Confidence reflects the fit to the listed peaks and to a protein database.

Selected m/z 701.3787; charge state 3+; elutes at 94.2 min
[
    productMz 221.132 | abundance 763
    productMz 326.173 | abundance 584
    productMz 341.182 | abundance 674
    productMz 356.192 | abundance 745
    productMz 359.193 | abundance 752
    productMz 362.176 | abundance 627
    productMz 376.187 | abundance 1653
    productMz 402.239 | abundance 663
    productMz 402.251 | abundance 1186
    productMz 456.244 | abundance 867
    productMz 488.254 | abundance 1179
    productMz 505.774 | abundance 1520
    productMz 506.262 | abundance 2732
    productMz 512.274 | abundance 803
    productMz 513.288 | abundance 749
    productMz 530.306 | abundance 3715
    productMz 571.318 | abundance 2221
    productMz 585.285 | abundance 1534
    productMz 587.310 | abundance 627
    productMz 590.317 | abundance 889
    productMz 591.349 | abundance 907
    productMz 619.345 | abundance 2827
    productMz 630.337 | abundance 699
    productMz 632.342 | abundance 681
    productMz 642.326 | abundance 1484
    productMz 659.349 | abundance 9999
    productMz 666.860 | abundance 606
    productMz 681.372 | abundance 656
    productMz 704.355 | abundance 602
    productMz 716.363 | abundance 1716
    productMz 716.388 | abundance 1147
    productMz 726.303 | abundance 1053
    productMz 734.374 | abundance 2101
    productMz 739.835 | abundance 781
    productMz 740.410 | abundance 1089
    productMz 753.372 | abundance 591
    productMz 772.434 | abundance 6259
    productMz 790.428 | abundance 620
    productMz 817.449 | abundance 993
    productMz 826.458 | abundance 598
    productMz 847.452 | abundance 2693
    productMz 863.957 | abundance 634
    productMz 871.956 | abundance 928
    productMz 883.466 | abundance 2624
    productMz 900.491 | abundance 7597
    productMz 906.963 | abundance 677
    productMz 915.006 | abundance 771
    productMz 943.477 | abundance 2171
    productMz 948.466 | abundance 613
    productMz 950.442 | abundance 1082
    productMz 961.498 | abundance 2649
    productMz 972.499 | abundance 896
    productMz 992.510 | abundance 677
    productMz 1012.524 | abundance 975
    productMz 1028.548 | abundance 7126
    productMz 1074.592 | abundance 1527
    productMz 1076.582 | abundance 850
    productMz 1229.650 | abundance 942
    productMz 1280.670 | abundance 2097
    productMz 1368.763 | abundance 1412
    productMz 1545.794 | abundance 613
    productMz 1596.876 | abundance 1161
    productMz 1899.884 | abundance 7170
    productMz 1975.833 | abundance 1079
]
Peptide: SGLTFLDLNIQQLEQLNR, firm
Modifications: none | Precursor mass error: -1.2 ppm | Matched intensity: 65% | Bond coverage: 12 of 17 | Residues whose order the peaks leave open: S1-T4, L16-R18
What each peak is:
b4-H2O+	341.182
int NIQ	356.192
b4+	359.193
int FLD	376.187
y3+	402.251
int LDLN	456.244
b5-H2O+	488.254
y8-H2O++	505.774
b5+	506.262
y4+	530.306
y9++	571.318
a6+	591.349
b6+	619.345
y5-NH3+	642.326
y5+	659.349
b7-H2O+	716.363
b7+	734.374
y6+	772.434
y13-NH3++	790.428
b8+	847.452
y14-NH3++	863.957
y7-NH3+	883.466
y7+	900.491
b9+	961.498
y8+	1028.548
b10+	1074.592
y11+	1368.763
y13+	1596.876

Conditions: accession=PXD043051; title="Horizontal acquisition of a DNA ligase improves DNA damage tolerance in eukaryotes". Species of origin: Adineta vaga. Conditions of this sample: material: whole animal soluble protein extract. Proteolytic enzyme: trypsin. The mass spectrometer used for acquisition was timsTOF Pro.